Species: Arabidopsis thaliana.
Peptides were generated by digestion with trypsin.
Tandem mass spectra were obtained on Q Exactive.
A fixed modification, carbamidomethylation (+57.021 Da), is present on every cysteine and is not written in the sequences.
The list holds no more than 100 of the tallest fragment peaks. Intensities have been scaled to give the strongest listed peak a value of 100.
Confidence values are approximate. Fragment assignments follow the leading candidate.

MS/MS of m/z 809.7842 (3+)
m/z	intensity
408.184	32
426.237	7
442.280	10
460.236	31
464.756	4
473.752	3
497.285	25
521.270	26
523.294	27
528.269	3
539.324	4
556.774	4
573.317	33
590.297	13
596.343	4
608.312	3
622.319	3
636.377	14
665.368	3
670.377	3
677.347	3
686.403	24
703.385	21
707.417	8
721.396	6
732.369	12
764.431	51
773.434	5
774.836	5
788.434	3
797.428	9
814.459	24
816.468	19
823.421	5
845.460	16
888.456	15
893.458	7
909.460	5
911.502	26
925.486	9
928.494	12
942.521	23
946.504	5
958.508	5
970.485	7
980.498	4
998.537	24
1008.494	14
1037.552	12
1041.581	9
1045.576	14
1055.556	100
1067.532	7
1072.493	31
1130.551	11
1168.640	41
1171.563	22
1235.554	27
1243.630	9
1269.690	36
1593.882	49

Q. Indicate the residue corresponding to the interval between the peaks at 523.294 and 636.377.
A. Delta = 113.083; match: leucine or isoleucine (L/I) (residue mass 113.084).

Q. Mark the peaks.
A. 523.294: y4; 636.377: y5; 707.417: y6; 764.431: y7; 911.502: y8; 998.537: y9; 1055.556: y10; 1168.640: y11; 1269.690: y12; 1593.882: y15; 797.428: y15^2; 721.396: b6; 1045.576: b9; 1037.552: y10-18; 788.434: y15-18^2; 845.460: y16-17^2; 703.385: b6-18; 816.468: b7-18; 426.237: internal PNIT; 539.324: internal PNITL; 596.343: internal PNITLG

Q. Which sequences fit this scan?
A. LSIPYFIPNITLGSFGAITQFK - secure, 99%

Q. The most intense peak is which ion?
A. m/z 1055.556 is due to y10, that is, the last 10 residues (GSFGAITQFK), charge 1+.

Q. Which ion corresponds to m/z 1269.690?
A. The peak at m/z 1269.690 is y12: the last 12 residues (TLGSFGAITQFK), charge 1+.

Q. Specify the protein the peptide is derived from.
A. Probable zinc metalloprotease EGY1, chloroplastic (EGY1, Q949Y5), residues 326 to 347 (other genes whose proteins hold it: 2).